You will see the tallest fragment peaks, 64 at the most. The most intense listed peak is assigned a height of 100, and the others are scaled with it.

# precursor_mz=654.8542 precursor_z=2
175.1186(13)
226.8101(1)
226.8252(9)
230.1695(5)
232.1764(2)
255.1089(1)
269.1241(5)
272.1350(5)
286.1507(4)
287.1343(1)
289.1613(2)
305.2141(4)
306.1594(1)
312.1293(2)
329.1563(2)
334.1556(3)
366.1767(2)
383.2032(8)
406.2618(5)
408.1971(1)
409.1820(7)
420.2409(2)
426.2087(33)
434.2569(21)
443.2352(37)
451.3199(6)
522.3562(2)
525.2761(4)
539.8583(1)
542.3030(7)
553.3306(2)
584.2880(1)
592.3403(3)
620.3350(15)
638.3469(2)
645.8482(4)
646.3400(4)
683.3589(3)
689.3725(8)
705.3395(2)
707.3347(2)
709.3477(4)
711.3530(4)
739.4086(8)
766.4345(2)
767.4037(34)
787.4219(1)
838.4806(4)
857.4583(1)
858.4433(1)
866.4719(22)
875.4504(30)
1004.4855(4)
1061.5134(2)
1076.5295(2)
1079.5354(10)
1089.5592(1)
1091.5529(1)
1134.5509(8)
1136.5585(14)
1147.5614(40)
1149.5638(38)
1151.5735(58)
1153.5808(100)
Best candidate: (+304.21)-EWFVPGNR (confidence 0.99)
Modified residues: a TMTpro tag on the N-terminus
Formula: C55[13C]7H90N14[15N]2O15
Precursor error: -0.7 ppm
Backbone bonds with an ion: 6 of 7
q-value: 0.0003
Neutral mass: 1307.694 Da
Marked peaks: 175.1186 is y1 | 289.1613 is y2 | 443.2352 is y4 | 542.3030 is y5 | 689.3725 is y6 | 875.4504 is y7 | 434.2569 is b1 | 620.3350 is b2 | 767.4037 is b3 | 866.4719 is b4 | 272.1350 is y2-NH3 | 329.1563 is y3-NH3 | 426.2087 is y4-NH3 | 525.2761 is y5-NH3 | 406.2618 is a1 | 592.3403 is a2 | 739.4086 is a3 | 838.4806 is a4 | 645.8482 is precursor-H2O++ | 646.3400 is precursor-NH3++ | 269.1241 is int PGN | 306.1594 is int WF-CO | 334.1556 is int WF | 305.2141 is tag ion

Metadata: The digest was prepared with trypsin. The instrument used was Orbitrap Fusion Lumos.